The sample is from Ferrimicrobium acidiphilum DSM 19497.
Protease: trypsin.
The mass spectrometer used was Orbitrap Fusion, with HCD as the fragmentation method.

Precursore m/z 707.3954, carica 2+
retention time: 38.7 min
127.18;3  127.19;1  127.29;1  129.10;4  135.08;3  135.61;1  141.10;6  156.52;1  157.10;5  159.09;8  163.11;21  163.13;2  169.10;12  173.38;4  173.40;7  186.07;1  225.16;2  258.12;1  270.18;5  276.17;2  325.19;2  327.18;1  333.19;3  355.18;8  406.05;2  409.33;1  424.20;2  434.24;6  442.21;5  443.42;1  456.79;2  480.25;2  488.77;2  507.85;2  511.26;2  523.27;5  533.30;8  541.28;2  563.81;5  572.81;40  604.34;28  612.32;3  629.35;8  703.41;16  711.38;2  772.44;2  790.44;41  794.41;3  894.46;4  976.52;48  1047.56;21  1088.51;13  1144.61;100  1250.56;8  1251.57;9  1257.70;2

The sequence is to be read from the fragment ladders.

The 2+ precursor at m/z 707.3954 corresponds to a neutral mass of 1412.776 Da.

With water plus a proton (19.018) as the starting point, the y ladder from the C-terminus reads:
y2 276.17: +257.15 = perhaps E + K, or R + T (order unknown)
y3 333.19: +57.02 = G
y4 434.24: +101.05 = T
y5 533.30: +99.06 = V
y6 604.34: +71.04 = A
y7 703.41: +99.07 = V
y8 790.44: +87.03 = S
y9 976.52: +186.08 = W
y10 1047.56: +71.04 = A
y11 1144.61: +97.05 = P
y12 1257.70: +113.09 = L/I
Beyond the last y ion, up to the whole peptide (MH+): 156.08 = perhaps R, or G + V (order unknown)

b ladder from the N-terminus, baseline proton = 1.007:
b? 157.10: +156.09 = perhaps R, or G + V (order unknown)
b? 270.18: +113.08 = L/I
b? 711.38: +441.20 = a gap that this step does not resolve

Combined: (156.09 Da)LPAWSVAVTG(257.15 Da). These steps give only the mass of each gap. Leu and Ile weigh the same, so both are written L.

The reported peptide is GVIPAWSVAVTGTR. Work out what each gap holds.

156.09: GV, 156.090 by calculation
257.15: TR, 257.149 by calculation
Total: 1412.778 Da calculated, 1412.776 Da from the precursor.

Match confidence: high
Matched peaks: [(276.17, "y2"), (333.19, "y3"), (434.24, "y4"), (533.30, "y5"), (604.34, "y6"), (703.41, "y7"), (790.44, "y8"), (976.52, "y9"), (488.77, "y9²⁺"), (1047.56, "y10"), (1144.61, "y11"), (572.81, "y11²⁺"), (1257.70, "y12"), (629.35, "y12²⁺"), (157.10, "b2"), (270.18, "b3"), (711.38, "b7"), (772.44, "y8-H2O"), (480.25, "y9-NH3²⁺"), (563.81, "y11-H2O²⁺"), (129.10, "a2"), (141.10, "internal-PA-CO"), (169.10, "internal-PA"), (258.12, "internal-AW"), (355.18, "internal-PAW"), (442.21, "internal-PAWS"), (541.28, "internal-PAWSV"), (612.32, "internal-PAWSVA"), (159.09, "imm W")]